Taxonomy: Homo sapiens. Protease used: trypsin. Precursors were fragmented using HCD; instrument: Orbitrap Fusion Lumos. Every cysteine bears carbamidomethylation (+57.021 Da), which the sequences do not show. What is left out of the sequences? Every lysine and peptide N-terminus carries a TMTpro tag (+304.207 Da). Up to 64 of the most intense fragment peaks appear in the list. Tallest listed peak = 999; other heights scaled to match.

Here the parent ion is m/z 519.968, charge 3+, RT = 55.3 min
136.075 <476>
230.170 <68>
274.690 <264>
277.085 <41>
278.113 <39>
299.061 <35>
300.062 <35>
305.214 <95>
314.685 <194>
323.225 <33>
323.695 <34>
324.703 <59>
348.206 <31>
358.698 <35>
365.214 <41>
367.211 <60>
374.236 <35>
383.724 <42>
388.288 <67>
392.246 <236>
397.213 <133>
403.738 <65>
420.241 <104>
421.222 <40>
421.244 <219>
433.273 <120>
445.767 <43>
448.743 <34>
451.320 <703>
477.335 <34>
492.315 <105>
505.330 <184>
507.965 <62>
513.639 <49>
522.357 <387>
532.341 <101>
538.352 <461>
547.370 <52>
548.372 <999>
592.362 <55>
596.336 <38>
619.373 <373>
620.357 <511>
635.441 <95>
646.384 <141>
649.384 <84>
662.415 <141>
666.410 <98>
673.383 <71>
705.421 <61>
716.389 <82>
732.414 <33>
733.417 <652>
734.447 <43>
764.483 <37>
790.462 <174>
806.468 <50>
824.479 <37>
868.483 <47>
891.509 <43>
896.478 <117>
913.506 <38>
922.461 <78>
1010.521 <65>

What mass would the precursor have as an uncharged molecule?
A neutral mass of 1556.882 Da follows from (m/z − 1.00728) × 3.

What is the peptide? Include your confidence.
1. SINNYNPK (very high)

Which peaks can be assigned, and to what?
  136.075 Y immonium
  274.690 y2²⁺
  278.113 int(NY)
  305.214 tag ion
  392.246 b1
  451.320 y1
  477.335 a2
  505.330 b2
  548.372 y2
  619.373 b3
  662.415 y3
  705.421 a4
  716.389 b4-NH3
  733.417 b4
  868.483 a5
  896.478 b5
  1010.521 b6

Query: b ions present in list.
b1, b2, b3, b4, b5 and b6.

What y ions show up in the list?
y1, y2 and y3.

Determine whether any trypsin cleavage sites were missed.
No missed sites.

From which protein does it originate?
YTH domain-containing family protein 2 (YTHDF2, Q9Y5A9), residues 394 to 401.